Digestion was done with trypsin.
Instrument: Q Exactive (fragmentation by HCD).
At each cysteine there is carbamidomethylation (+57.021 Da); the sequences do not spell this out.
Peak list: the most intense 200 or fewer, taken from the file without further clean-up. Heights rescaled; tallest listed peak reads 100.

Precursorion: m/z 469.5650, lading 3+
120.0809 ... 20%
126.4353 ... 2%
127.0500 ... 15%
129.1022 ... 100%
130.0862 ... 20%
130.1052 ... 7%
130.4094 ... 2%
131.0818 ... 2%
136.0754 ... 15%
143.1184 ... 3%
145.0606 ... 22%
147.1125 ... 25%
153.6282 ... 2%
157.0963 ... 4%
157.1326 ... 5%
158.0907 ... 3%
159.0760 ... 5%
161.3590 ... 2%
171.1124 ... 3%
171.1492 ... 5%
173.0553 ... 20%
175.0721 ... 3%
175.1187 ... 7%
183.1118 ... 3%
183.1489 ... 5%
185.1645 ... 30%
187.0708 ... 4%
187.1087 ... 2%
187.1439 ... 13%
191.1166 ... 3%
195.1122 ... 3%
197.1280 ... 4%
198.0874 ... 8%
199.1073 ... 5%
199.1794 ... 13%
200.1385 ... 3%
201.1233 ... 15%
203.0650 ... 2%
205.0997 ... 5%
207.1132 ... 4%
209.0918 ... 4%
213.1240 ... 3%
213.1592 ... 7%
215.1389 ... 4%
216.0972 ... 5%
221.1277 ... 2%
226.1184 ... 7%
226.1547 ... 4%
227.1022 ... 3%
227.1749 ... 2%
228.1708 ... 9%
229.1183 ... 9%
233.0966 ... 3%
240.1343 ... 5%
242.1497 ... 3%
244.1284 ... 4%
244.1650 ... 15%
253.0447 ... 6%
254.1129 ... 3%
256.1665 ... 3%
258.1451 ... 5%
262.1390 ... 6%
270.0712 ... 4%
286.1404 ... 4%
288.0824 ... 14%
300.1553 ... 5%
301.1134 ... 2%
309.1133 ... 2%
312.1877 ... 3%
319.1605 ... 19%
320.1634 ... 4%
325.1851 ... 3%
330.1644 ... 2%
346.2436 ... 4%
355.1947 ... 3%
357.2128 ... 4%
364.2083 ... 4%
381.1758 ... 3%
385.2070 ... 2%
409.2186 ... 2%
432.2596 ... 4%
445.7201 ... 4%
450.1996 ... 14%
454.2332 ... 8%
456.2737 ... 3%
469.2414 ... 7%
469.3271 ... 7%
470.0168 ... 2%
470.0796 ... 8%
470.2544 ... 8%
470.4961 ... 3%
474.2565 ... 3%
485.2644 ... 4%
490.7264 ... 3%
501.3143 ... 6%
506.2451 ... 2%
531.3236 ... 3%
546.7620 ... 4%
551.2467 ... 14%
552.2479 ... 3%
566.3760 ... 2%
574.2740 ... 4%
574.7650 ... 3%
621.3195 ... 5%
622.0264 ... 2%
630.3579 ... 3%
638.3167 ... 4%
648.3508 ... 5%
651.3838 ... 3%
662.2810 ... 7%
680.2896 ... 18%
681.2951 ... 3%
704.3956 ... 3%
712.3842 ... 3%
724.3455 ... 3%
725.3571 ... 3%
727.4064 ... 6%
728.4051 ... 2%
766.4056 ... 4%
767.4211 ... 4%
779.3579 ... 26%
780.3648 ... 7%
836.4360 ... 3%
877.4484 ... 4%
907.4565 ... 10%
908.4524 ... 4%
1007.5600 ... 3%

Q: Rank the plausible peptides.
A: DGDLVKVETMGDK (confidence 0.99)

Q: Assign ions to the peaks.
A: 129.1022 (y1-H2O) | 130.0862 (y1-NH3) | 130.1052 (y1-H2O M+1) | 145.0606 (a2) | 147.1125 (y1) | 173.0553 (b2) | 244.1284 (y2-H2O) | 262.1390 (y2) | 270.0712 (b3-H2O) | 286.1404 (int(GDL)) | 288.0824 (b3) | 319.1605 (y3) | 320.1634 (y3 M+1) | 330.1644 (int(VET)) | 355.1947 (b7-H2O++) | 357.2128 (int(KVE)) | 381.1758 (y7-H2O++) | 385.2070 (int(GDLV)) | 445.7201 (y8-NH3++) | 450.1996 (y4) | 454.2332 (y8++) | 551.2467 (y5) | 552.2479 (y5 M+1) | 662.2810 (y6-H2O) | 680.2896 (y6) | 681.2951 (y6 M+1) | 779.3579 (y7) | 780.3648 (y7 M+1) | 907.4565 (y8) | 908.4524 (y8 M+1)

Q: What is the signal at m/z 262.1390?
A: The annotation at m/z 262.1390 is y2, which stands for the last 2 residues (DK), charge 1+.

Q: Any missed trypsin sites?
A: Missed after K6; count 1.

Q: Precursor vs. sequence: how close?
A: The m/z calculates to 469.5659, so the error is -1.9 ppm.